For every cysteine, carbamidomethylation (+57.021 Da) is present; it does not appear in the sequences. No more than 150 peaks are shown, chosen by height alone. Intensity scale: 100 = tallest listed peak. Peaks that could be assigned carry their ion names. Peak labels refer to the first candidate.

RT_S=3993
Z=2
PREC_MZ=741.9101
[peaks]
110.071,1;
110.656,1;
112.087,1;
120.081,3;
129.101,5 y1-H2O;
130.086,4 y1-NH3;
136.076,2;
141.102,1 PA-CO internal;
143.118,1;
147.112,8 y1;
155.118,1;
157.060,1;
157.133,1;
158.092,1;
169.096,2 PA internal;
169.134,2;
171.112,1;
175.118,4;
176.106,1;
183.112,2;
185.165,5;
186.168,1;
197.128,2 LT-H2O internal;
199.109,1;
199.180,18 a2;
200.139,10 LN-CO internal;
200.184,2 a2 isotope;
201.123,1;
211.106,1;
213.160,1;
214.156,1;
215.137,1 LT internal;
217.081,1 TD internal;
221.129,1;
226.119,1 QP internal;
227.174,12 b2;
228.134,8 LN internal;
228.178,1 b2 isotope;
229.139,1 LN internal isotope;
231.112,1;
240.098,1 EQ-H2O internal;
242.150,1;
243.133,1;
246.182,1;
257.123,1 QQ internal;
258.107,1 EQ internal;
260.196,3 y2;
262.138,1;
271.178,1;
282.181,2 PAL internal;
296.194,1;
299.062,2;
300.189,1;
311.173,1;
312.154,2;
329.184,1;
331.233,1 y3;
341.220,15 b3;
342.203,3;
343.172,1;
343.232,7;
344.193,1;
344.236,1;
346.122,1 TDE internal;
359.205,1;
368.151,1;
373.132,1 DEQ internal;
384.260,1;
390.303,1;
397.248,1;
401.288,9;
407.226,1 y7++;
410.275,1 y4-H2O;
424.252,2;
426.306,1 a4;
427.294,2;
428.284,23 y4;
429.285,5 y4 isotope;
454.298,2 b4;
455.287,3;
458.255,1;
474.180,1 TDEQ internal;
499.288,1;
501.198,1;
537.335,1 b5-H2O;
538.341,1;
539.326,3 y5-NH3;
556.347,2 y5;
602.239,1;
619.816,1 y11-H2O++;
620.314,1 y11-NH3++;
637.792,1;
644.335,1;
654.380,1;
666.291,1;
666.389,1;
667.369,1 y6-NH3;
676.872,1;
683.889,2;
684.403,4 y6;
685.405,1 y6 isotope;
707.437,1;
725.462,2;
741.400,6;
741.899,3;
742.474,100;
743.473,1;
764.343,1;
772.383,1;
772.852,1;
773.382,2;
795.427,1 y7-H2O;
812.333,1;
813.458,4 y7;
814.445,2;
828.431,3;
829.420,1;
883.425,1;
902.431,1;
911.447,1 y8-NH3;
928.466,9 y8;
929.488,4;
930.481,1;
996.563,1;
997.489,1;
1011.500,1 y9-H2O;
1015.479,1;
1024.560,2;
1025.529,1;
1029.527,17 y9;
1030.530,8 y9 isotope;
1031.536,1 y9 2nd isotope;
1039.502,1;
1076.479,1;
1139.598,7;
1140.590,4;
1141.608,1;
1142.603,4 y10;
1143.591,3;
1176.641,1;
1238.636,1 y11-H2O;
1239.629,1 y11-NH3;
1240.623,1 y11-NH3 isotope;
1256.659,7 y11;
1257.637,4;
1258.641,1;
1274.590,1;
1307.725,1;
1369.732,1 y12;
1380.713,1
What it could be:
  ILNLTDEQQPALK	0.99
Precursor mass error: -2.2 ppm
Intensity explained: 46%
Bond coverage: 12 of 12
Source protein: Family of serine hydrolases 3 (FSH3, Q99369)
Location: 133-145
Order not shown by the fragments: none

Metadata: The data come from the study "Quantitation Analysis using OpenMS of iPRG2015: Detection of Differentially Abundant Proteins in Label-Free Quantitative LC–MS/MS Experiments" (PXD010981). Biological source: Saccharomyces cerevisiae. The sample: strain: S288c (ATCC 204508); material: tryptic digest of whole cells with spiked-in protein digests; spike-in mixture: sample 1. Digestion enzyme: trypsin. Tandem mass spectra were obtained on Q Exactive by means of HCD fragmentation.